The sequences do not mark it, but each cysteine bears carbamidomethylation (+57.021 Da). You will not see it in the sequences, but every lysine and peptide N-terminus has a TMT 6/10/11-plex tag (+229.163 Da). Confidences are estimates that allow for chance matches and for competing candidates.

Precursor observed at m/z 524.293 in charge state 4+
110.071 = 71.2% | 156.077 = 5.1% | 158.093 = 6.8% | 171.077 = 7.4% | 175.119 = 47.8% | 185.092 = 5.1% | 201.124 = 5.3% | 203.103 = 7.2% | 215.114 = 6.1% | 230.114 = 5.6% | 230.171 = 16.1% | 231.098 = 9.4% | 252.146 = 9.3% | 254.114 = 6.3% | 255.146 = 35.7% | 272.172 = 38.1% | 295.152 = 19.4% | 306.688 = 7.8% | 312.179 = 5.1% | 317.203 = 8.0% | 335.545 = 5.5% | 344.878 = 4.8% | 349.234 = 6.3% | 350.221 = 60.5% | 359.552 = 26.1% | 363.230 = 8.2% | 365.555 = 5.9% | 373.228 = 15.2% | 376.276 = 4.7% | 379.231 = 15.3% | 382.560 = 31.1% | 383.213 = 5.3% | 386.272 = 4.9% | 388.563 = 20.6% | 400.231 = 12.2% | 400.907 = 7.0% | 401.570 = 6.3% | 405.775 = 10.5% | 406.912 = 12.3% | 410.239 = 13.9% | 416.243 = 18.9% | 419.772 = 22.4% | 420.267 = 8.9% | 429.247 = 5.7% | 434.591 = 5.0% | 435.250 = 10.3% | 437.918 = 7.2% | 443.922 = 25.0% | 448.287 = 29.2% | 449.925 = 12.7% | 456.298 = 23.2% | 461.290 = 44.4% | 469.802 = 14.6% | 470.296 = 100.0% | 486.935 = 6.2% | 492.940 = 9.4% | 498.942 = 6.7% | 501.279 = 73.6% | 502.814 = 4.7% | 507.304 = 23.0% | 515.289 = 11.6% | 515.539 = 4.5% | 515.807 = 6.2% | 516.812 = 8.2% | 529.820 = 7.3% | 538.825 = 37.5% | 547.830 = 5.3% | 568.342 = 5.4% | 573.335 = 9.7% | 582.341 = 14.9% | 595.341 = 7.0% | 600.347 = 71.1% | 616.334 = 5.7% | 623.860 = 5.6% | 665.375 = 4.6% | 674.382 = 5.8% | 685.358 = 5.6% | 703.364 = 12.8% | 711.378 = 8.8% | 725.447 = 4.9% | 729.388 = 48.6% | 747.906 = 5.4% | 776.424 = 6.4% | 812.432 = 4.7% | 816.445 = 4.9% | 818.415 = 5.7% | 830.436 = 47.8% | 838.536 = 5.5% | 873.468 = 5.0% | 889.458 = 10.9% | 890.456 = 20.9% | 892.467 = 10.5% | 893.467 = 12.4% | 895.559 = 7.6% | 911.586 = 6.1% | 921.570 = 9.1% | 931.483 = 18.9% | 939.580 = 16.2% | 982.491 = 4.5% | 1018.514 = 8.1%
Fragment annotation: 175.119 y1 +R, 272.172 y2 +P, 400.231 y3 +Q, 501.279 y4 +T, 600.347 y5 +V, 729.388 y6 +E, 830.436 y7 +T, 931.483 y8 +T, 1018.514 y9 +S, 685.358 y12^2+ +LTH, 386.272 b1 +R, 306.688 b3^2+ +PE, 725.447 b4 +L, 363.230 b4^2+, 838.536 b5 +L, 419.772 b5^2+, 939.580 b6 +T, 470.296 b6^2+, 538.825 b7^2+ +H, 359.552 b7^3+, 582.341 b8^2+ +S, 388.563 b8^3+, 747.906 b11^2+ +TTE, 498.942 b11^3+, 158.093 y1-NH3, 255.146 y2-NH3, 711.378 y6-H2O, 812.432 y7-H2O, 595.341 b3-NH3, 921.570 b6-H2O, 461.290 b6-H2O^2+, 529.820 b7-H2O^2+, 573.335 b8-H2O^2+, 623.860 b9-H2O^2+, 674.382 b10-H2O^2+, 911.586 a6, 185.092 internal TT-H2O, 201.124 internal VT, 203.103 internal TT, 230.114 internal TQ, 231.098 internal TE, 110.071 H immonium, 230.171 whole tag
Ranking:
* RPELLTHSTTEVTQPR | secure, 99%
Modified residues: only the fixed ones | Molecular formula: C87[13C]4H153N26[15N]O29 | Monoisotopic mass: 2093.1432 Da | Matched intensity: 60% | Bonds covered: 14 of 15

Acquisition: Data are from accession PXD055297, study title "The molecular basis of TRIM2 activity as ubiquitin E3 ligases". Species listed for the study: Homo sapiens and Mus musculus. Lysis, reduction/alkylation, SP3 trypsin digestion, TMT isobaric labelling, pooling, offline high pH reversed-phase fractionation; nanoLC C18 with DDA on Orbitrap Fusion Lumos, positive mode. Sample conditions: method: TMT isobaric labelling, high pH reversed-phase fractionation, nanoLC-MS/MS DDA; fraction: fraction 10. Peptides were generated by digestion with trypsin. Fragmentation type: HCD.